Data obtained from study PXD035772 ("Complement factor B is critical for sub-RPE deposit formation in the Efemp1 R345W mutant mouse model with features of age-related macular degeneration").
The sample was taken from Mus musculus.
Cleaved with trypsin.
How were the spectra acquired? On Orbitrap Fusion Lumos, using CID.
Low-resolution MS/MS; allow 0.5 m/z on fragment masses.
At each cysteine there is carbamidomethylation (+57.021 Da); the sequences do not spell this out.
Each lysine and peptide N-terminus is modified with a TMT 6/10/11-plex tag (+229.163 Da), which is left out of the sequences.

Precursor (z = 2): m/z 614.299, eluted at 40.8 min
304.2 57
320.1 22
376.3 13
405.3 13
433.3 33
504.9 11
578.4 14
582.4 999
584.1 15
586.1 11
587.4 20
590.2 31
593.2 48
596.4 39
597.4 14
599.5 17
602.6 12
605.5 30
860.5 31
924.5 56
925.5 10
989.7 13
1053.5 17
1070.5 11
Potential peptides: {"LM[+15.9949]SSMEER": "60%", "LMSSM[+15.9949]EER": "30%"}
Organism: Mus musculus
Peak assignments (first sequence):
304.2  y2
433.3  y3
924.5  b6
1053.5  b7
605.5  parent-H2O++
925.5  b6 isotope